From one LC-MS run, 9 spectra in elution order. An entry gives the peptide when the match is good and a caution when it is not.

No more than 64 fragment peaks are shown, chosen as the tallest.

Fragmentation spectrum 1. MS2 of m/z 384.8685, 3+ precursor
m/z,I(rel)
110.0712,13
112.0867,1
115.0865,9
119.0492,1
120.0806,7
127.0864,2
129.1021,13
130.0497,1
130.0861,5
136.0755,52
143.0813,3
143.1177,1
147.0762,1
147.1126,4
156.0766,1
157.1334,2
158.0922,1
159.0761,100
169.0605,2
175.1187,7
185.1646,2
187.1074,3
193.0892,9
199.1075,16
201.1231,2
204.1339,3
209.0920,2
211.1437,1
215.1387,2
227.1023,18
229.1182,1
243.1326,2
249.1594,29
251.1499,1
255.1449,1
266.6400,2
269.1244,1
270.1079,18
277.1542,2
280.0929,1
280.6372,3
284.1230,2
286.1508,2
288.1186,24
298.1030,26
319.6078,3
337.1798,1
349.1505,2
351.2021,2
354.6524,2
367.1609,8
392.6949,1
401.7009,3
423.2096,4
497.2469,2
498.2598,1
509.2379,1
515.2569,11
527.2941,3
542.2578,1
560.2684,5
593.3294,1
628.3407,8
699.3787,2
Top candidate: ERHHLEFGK (prob. 90%)
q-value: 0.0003
Peptide ends: one end was not made by the enzyme
Fragment annotation:
* 147.1126 = y1
* 204.1339 = y2
* 351.2021 = y3
* 593.3294 = y5
* 286.1508 = b2
* 423.2096 = b3
* 560.2684 = b4
* 280.6372 = b4²⁺
* 337.1798 = b5²⁺
* 401.7009 = b6²⁺
* 129.1021 = y1-H2O
* 130.0861 = y1-NH3
* 187.1074 = y2-NH3
* 269.1244 = b2-NH3
* 542.2578 = b4-H2O
* 392.6949 = b6-H2O²⁺
* 110.0712 = imm H
* 112.0867 = imm R-NH3
* 120.0806 = imm F

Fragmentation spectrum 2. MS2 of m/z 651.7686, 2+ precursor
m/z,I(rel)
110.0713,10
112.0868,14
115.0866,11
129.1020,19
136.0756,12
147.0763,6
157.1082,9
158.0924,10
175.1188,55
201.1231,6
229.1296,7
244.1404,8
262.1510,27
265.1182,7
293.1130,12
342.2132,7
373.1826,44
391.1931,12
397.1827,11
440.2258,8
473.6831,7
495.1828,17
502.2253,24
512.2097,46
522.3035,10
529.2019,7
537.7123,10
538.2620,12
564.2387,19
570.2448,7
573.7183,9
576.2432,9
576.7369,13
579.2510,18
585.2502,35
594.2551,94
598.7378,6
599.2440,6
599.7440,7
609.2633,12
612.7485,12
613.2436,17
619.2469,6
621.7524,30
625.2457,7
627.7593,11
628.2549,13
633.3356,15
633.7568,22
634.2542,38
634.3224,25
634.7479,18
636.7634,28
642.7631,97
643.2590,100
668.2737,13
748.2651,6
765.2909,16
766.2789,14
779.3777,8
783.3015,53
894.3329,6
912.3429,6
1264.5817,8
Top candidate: unknown

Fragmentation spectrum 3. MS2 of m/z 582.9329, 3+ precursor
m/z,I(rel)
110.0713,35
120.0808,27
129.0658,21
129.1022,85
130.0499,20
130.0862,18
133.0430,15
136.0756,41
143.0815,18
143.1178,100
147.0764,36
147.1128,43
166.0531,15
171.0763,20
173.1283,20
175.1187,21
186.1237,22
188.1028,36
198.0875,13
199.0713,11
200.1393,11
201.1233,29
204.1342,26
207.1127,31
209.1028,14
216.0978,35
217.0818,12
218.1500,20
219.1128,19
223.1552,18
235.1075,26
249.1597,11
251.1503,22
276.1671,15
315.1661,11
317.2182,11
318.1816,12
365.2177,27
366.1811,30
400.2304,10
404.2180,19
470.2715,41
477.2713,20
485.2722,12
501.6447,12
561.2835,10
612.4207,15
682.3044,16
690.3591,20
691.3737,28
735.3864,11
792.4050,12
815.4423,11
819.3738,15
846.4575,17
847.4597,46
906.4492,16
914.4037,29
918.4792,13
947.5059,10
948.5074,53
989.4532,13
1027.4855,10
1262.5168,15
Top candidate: (cam)-LGKEPADC(cam)EEDELGK (prob. 35%)
Fragment annotation:
* 147.1128 = y1
* 204.1342 = y2
* 317.2182 = y3
* 561.2835 = y5
* 819.3738 = y7
* 1262.5168 = y11
* 485.2722 = b4
* 129.1022 = y1-H2O
* 130.0862 = y1-NH3
* 186.1237 = y2-H2O
* 318.1816 = b6-H2O²⁺
* 143.1178 = a1
* 200.1393 = a2
* 133.0430 = imm C(cam)

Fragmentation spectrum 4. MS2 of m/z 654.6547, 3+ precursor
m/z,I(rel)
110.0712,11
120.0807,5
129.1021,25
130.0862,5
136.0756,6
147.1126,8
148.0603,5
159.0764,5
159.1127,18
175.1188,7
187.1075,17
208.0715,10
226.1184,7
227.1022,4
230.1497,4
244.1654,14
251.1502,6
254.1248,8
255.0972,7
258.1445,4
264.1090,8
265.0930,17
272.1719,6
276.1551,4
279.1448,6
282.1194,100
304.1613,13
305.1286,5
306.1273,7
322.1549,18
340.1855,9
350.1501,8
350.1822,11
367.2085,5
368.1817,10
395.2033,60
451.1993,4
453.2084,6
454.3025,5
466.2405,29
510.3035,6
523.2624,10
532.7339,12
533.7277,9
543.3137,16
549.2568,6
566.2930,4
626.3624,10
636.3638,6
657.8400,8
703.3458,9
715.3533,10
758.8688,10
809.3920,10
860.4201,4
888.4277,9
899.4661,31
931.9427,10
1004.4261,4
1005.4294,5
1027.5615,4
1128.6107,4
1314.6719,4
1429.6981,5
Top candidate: VSGTTSN(deam)GETKPVC(cam)PGLEK (prob. 99%)
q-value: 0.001
Fragment annotation:
* 147.1126 = y1
* 276.1551 = y2
* 543.3137 = y5
* 703.3458 = y6
* 899.4661 = y8
* 1027.5615 = y9
* 1128.6107 = y10
* 1314.6719 = y12
* 657.8400 = y12²⁺
* 1429.6981 = y13
* 715.3533 = y13²⁺
* 758.8688 = y14²⁺
* 809.3920 = y15²⁺
* 888.4277 = y17²⁺
* 931.9427 = y18²⁺
* 187.1075 = b2
* 129.1021 = y1-H2O
* 130.0862 = y1-NH3
* 258.1445 = y2-H2O
* 226.1184 = b3-H2O
* 159.1127 = a2

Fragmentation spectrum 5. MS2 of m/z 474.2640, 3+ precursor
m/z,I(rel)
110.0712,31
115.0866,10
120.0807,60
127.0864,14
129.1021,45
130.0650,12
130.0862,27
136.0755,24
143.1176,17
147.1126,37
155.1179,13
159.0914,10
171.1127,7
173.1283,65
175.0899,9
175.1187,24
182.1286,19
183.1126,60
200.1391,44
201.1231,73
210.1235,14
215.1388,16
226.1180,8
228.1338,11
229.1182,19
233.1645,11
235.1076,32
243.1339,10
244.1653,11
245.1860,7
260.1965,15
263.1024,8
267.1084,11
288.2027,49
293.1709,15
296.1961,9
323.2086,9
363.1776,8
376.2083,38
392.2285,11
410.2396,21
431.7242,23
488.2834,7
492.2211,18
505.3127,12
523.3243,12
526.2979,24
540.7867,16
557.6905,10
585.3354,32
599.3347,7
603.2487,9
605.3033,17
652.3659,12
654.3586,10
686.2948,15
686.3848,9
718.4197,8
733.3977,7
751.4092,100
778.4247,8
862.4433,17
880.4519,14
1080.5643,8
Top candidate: QVLSLEPQHELK (prob. 99%)
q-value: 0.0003
Peptide ends: one end was not made by the enzyme
Fragment annotation:
* 147.1126 = y1
* 260.1965 = y2
* 526.2979 = y4
* 654.3586 = y5
* 751.4092 = y6
* 376.2083 = y6²⁺
* 880.4519 = y7
* 1080.5643 = y9
* 540.7867 = y9²⁺
* 228.1338 = b2
* 129.1021 = y1-H2O
* 130.0862 = y1-NH3
* 733.3977 = y6-H2O
* 862.4433 = y7-H2O
* 431.7242 = y7-H2O²⁺
* 210.1235 = b2-H2O
* 323.2086 = b3-H2O
* 410.2396 = b4-H2O
* 523.3243 = b5-H2O
* 652.3659 = b6-H2O
* 200.1391 = a2
* 363.1776 = PQH internal
* 492.2211 = EPQH internal
* 605.3033 = PQHEL internal
* 110.0712 = imm H

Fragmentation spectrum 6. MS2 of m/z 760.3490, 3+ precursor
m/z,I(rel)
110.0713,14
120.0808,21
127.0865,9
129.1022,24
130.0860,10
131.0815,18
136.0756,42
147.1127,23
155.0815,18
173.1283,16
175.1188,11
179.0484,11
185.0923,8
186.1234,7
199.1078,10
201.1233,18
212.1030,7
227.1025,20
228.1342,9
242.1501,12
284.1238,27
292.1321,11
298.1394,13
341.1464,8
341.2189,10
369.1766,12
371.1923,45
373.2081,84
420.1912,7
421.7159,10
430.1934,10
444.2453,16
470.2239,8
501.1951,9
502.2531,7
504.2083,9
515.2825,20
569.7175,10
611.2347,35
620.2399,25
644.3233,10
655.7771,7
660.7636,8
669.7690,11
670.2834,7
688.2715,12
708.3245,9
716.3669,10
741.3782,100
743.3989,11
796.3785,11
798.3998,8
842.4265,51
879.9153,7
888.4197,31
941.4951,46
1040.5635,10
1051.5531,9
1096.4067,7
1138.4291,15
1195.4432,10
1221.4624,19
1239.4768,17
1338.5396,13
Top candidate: YGPGEPSPDSETVVTPEAAPEK, carrying a sodium ion in place of a proton (+21.982 Da) at an undetermined site (prob. 90%)
Fragment annotation:
* 147.1127 = y1
* 373.2081 = y3
* 444.2453 = y4
* 515.2825 = y5
* 644.3233 = y6
* 741.3782 = y7
* 371.1923 = y7²⁺
* 842.4265 = y8
* 421.7159 = y8²⁺
* 941.4951 = y9
* 1040.5635 = y10
* 796.3785 = y15²⁺
* 888.4197 = y17²⁺
* 504.2083 = b5
* 1138.4291 = b11
* 1239.4768 = b12
* 1338.5396 = b13
* 129.1022 = y1-H2O
* 130.0860 = y1-NH3
* 670.2834 = b7-H2O
* 1221.4624 = b12-H2O
* 127.0865 = GP-CO internal
* 155.0815 = GP internal
* 173.1283 = TV-CO internal
* 185.0923 = PS internal
* 199.1078 = TP internal
* 201.1233 = TV internal
* 212.1030 = GPG internal
* 227.1025 = EP internal
* 284.1238 = PGE internal
* 298.1394 = PEA internal
* 341.1464 = GPGE internal
* 369.1766 = PEAA internal
* 136.0756 = imm Y

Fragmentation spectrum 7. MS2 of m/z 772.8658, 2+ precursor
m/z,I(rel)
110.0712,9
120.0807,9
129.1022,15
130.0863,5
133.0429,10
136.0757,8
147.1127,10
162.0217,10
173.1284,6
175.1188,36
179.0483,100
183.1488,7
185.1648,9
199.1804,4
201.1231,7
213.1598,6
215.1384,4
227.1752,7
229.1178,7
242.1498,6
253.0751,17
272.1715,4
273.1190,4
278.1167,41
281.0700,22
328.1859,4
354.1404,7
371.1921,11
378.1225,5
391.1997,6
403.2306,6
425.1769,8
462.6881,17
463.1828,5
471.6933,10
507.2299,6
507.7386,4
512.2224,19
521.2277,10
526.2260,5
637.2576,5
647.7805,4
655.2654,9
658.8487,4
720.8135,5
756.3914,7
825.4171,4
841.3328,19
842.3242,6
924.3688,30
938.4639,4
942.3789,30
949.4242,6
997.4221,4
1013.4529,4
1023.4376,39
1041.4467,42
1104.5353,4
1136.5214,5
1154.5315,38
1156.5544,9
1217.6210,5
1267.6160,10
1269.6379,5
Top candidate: SEHATEGETVILVC(cam) (prob. 99%)
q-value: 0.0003
Peptide ends: one end was not made by the enzyme
Fragment annotation:
* 179.0483 = y1
* 278.1167 = y2
* 391.1997 = y3
* 354.1404 = b3
* 425.1769 = b4
* 526.2260 = b5
* 655.2654 = b6
* 841.3328 = b8
* 942.3789 = b9
* 471.6933 = b9²⁺
* 1041.4467 = b10
* 521.2277 = b10²⁺
* 1154.5315 = b11
* 1267.6160 = b12
* 637.2576 = b6-H2O
* 924.3688 = b9-H2O
* 462.6881 = b9-H2O²⁺
* 1023.4376 = b10-H2O
* 512.2224 = b10-H2O²⁺
* 1136.5214 = b11-H2O
* 1013.4529 = a10
* 173.1284 = TV-CO internal
* 185.1648 = VI-CO internal
* 199.1804 = IL-CO internal
* 201.1231 = TV internal
* 213.1598 = VI internal
* 227.1752 = IL internal
* 110.0712 = imm H
* 133.0429 = imm C(cam)

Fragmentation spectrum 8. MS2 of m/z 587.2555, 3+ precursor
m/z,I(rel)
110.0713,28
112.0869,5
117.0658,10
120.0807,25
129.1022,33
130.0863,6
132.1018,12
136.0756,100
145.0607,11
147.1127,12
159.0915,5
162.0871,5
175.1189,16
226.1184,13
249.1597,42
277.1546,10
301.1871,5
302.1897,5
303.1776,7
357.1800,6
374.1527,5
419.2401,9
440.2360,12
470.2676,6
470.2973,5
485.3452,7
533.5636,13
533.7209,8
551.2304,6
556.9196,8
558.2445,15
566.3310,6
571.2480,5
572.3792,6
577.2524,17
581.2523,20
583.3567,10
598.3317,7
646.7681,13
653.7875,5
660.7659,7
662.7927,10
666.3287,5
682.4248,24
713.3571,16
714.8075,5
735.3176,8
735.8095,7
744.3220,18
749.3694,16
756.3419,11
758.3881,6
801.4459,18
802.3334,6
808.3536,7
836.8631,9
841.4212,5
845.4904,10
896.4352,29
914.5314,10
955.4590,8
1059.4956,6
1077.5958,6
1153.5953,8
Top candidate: SGQYSC(cam)IFLPEHAGR with a calcium ion in place of two protons (+37.947 Da) (unlocalised) (prob. 90%)
Fragment annotation:
* 175.1189 = y1
* 303.1776 = y3
* 440.2360 = y4
* 662.7927 = y11²⁺
* 744.3220 = y12²⁺
* 808.3536 = y13²⁺
* 836.8631 = y14²⁺
* 558.2445 = y14³⁺
* 145.0607 = b2
* 1059.4956 = y9-H2O
* 653.7875 = y11-H2O²⁺
* 735.3176 = y12-H2O²⁺
* 735.8095 = y12-NH3²⁺
* 117.0658 = a2
* 581.2523 = precursor-H2O³⁺
* 110.0713 = imm H
* 112.0869 = imm R-NH3
* 120.0807 = imm F
* 136.0756 = imm Y

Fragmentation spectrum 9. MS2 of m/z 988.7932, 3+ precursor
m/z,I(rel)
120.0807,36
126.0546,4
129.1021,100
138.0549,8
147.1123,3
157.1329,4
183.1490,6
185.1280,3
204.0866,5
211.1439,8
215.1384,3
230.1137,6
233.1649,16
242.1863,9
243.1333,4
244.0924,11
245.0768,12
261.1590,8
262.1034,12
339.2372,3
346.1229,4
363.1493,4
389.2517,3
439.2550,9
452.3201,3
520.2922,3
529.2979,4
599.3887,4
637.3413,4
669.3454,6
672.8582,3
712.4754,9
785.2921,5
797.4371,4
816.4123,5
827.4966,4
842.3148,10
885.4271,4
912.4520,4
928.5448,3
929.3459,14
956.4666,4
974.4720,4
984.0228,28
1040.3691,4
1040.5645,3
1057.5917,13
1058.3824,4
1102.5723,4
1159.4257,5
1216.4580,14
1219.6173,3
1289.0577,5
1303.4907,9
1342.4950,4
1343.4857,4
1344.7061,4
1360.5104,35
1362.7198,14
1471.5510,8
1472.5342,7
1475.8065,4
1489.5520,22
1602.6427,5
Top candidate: FLKPLIDTEFSAIEGSGTESGPTDSTQD with a sodium ion in place of a proton (+21.982 Da); the site is not settled (prob. 90%)
Fragment annotation:
* 262.1034 = y2
* 363.1493 = y3
* 785.2921 = y7
* 842.3148 = y8
* 929.3459 = y9
* 1058.3824 = y10
* 1159.4257 = y11
* 1216.4580 = y12
* 1303.4907 = y13
* 1360.5104 = y14
* 1489.5520 = y15
* 1602.6427 = y16
* 261.1590 = b2
* 389.2517 = b3
* 599.3887 = b5
* 712.4754 = b6
* 827.4966 = b7
* 928.5448 = b8
* 1057.5917 = b9
* 529.2979 = b9²⁺
* 1362.7198 = b12
* 1475.8065 = b13
* 244.0924 = y2-H2O
* 245.0768 = y2-NH3
* 346.1229 = y3-NH3
* 1040.3691 = y10-H2O
* 1342.4950 = y14-H2O
* 1343.4857 = y14-NH3
* 1471.5510 = y15-H2O
* 1472.5342 = y15-NH3
* 1040.5645 = b9-NH3
* 520.2922 = b9-H2O²⁺
* 637.3413 = b11-H2O²⁺
* 1344.7061 = b12-H2O
* 672.8582 = b12-H2O²⁺
* 233.1649 = a2
* 157.1329 = AI-CO internal
* 183.1490 = PL-CO internal
* 185.1280 = AI internal
* 211.1439 = PL internal
* 215.1384 = IE-CO internal
* 230.1137 = TQ internal
* 242.1863 = LK internal
* 243.1333 = IE internal
* 339.2372 = LKP internal
* 439.2550 = PLID internal
* 452.3201 = LKPL internal
* 669.3454 = PLIDTE internal
* 120.0807 = imm F

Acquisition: The origin of the sample is Bos taurus. Limited proteolysis coupled to mass spectrometry (LiP-MS) was used to map structural changes in the rod cyclic nucleotide-gated channel when it binds calmodulin, directly in native bovine rod outer segment membranes. Membrane suspensions were incubated with increasing amounts of calmodulin (0-3 ug) and briefly digested with proteinase K (LiP), or mock-treated with water as trypsin-only controls, in quadruplicates. Rod outer segments in LiP buffer, calmodulin titration, 5 min proteinase K or water, boiled, deoxycholate, TCEP/iodoacetamide, trypsin/Lys-C, C18 cleanup; Easy-nLC 1200 C18 120 min gradient, Orbitrap Exploris 480, 41-window DIA; pooled DDA for library. Sample conditions: material: rod outer segment membranes. Proteins were proteolysed with trypsin. Instrument = Orbitrap Exploris 480; fragmentation = HCD.